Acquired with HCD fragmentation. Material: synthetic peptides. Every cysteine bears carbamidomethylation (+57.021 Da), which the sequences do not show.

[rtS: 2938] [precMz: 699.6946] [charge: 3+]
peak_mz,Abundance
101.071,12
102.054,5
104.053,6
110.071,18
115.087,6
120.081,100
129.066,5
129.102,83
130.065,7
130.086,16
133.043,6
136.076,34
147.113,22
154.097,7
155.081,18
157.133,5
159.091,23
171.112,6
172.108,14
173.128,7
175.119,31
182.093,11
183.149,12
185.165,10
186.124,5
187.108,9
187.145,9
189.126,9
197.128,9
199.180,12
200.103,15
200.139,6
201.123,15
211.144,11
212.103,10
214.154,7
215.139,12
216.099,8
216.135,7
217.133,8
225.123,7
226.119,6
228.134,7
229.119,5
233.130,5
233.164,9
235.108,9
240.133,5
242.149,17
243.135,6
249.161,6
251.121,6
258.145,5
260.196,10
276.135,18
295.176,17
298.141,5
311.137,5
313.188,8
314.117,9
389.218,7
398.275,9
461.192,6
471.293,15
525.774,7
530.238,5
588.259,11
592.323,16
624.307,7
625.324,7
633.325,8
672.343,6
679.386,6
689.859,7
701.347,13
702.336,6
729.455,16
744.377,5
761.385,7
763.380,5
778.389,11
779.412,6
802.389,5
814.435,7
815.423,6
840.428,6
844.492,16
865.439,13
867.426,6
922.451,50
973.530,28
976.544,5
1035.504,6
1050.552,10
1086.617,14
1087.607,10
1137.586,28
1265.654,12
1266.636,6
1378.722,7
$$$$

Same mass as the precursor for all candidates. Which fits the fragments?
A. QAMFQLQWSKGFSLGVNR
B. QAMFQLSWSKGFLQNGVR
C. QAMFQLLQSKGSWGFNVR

The answer is C. The counts of b and y ions that match are 4 for A, 4 for B and 13 for C.

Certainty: very high
Explained peaks: {"a1": 101.071, "imm(M)": 104.053, "imm(F)": 120.081, "imm(W)": 159.091, "a2": 172.108, "y1": 175.119, "b2-H2O": 182.093, "b2": 200.103, "b3-NH3": 314.117, "FQL internal": 389.218, "b4-NH3": 461.192, "y9++": 525.774, "b5-H2O": 588.259, "y5": 592.323, "y11-H2O++": 624.307, "y11++": 633.325, "y12++": 689.859, "b6-H2O": 701.347, "b6-NH3": 702.336, "b13-H2O++": 744.377, "y6-NH3": 761.385, "y6": 778.389, "b7-H2O": 814.435, "b7-NH3": 815.423, "y7": 865.439, "y8": 922.451, "y9": 1050.552, "y10": 1137.586, "y11": 1265.654, "y12": 1378.722}